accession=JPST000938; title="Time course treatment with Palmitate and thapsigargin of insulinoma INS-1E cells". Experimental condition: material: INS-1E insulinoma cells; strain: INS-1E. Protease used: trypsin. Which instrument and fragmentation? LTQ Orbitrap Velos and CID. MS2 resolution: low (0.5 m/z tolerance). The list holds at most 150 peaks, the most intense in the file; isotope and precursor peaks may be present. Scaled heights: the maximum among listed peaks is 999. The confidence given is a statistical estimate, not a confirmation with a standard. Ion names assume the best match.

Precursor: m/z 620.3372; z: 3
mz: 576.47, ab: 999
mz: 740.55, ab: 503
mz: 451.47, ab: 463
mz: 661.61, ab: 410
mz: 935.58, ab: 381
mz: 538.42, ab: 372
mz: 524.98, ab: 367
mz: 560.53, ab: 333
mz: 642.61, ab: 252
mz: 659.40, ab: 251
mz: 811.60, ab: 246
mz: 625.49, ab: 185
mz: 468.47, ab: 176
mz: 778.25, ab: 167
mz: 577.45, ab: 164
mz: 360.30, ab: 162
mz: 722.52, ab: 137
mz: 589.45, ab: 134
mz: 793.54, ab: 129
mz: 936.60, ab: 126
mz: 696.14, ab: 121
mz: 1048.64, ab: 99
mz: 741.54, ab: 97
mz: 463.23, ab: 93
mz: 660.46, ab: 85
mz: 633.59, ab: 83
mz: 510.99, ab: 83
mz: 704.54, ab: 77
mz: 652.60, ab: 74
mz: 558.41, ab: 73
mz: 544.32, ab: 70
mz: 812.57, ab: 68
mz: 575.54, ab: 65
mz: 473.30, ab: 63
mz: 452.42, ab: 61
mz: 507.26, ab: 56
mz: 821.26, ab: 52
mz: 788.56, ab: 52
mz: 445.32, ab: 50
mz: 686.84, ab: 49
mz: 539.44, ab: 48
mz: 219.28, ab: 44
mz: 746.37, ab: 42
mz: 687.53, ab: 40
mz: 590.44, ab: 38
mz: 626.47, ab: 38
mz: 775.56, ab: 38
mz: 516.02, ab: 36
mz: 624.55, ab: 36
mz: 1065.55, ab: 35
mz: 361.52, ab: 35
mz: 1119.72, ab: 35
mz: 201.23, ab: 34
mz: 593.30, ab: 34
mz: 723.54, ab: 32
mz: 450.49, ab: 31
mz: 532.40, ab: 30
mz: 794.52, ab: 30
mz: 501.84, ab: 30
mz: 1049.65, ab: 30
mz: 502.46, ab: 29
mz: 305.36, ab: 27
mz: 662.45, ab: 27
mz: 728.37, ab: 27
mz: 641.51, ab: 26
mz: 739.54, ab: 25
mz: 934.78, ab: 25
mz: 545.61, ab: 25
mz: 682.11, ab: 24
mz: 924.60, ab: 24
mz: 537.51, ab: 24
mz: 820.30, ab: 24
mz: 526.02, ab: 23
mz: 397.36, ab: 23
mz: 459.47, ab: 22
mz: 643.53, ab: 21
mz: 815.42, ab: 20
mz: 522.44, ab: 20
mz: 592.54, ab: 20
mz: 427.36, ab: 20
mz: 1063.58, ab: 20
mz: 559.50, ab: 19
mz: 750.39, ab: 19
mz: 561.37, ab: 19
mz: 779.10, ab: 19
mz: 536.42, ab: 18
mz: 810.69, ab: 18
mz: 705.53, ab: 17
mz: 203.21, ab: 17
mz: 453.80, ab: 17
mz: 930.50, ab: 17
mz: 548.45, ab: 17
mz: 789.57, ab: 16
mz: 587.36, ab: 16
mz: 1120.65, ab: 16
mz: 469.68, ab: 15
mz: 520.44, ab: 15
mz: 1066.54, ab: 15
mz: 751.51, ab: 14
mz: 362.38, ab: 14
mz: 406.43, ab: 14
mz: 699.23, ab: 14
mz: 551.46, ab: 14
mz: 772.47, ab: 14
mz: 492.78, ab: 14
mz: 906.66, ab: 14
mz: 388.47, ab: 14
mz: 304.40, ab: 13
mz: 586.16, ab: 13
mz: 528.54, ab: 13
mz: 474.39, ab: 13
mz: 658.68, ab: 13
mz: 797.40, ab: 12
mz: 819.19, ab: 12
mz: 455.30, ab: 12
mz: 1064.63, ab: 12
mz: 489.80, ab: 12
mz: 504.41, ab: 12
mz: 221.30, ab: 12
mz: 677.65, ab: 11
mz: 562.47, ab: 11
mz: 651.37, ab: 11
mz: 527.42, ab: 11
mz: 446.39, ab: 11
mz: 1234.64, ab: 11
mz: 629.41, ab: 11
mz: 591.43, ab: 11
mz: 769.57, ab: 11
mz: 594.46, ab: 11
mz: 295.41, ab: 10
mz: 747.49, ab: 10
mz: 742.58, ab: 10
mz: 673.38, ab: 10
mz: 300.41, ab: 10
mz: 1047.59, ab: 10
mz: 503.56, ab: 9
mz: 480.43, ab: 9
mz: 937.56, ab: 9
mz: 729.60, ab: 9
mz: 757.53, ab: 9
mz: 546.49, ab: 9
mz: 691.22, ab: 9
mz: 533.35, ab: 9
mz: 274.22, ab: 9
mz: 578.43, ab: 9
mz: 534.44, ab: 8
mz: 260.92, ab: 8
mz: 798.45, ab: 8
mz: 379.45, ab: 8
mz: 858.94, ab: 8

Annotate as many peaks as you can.
ion	m/z
b_2-18	445.32
b_2-18 isotope	446.39
y_1	451.47
y_1 isotope	452.42
b_2 or y_6^2+	463.23
b_6^2+	468.47
b_7^2+	524.98
y_2	538.42
y_2 isotope	539.44
b_3-18	558.41
b_3-18 isotope	559.50
b_8^2+	560.53
b_3	576.47
b_3 isotope	577.45
y_3	625.49
y_3 isotope	626.47
y_9-18^2+	633.59
y_9^2+	642.61
b_10^2+	661.61
b_11-18^2+	696.14
y_4-18	722.52
y_4	740.55
y_4 isotope	741.54
b_5	788.56
b_5 isotope	789.57
y_5-18	793.54
y_5	811.60
y_5 isotope	812.57
y_6	924.60
b_6	935.58
b_6 isotope	936.60
b_7	1048.64
b_7 isotope	1049.65
b_8	1119.72
b_8 isotope	1120.65

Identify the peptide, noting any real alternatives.
[+304.2054]-GTIPDM[+15.9949]IADSSK[+304.2054]
Posterior probability: 0.99